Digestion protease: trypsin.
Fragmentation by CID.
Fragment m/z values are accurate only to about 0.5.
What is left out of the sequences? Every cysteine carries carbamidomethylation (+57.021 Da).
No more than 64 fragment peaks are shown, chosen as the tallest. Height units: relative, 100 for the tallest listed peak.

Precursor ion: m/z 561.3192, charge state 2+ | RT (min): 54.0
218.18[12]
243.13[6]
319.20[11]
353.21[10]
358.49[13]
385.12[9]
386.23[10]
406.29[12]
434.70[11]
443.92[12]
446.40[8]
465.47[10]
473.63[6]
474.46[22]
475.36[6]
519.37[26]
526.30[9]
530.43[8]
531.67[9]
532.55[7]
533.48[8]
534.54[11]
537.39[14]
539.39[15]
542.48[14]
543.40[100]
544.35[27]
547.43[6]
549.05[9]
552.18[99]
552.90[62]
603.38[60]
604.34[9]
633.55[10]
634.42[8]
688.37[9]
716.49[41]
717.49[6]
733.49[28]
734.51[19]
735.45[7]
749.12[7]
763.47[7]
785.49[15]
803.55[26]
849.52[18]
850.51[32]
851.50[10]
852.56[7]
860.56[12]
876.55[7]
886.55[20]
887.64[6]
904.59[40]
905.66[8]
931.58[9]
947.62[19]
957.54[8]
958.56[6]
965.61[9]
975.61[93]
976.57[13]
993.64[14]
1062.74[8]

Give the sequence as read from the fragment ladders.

A precursor at m/z 561.3192 with charge 2+ means a neutral mass of 1120.624 Da.

y ladder, starting at 19.018 for water plus a proton, read from the C-terminus:
y2 218.18: +199.16 = possibly A + K/Q
y3 319.20: +101.02 = T
y4 406.29: +87.09 = S
y5 519.37: +113.08 = L/I
y ion 965.61: +446.24 = a stretch of undetermined residues
Beyond the last y ion, up to the whole peptide (MH+): 156.02 = R

Here is the b series, read from the N-terminus and starting from a proton (1.007):
b ion 603.38: +602.37 = a stretch of undetermined residues
b ion 716.49: +113.11 = L/I
b ion 803.55: +87.06 = S
b ion 904.59: +101.04 = T
b ion 975.61: +71.02 = A
MH+ - H2O - last b ion: 128.01 = K/Q

Combined: R[446.24]LSTA(K/Q). These steps give only the mass of each gap. Mass does not tell L from I, so L stands for either.

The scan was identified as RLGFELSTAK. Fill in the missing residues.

- LGFE: calculated 446.217, observed 446.24
Total: 1120.624 Da calculated, 1120.624 Da from the precursor.

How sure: 99%
Explained peaks:
552.18 p-18^2
975.61 b9
603.38 b5
716.49 b6
904.59 b8
803.55 b7
519.37 y5
474.46 b4 or y9-18^2
886.55 b8-18
947.62 y9-18 or a9
785.49 b7-18
976.57 b9 13C
218.18 y2
406.29 y4
319.20 y3
965.61 y9
604.34 b5 13C
446.40 a4
957.54 b9-18
905.66 b8 13C
876.55 a8
717.49 b6 13C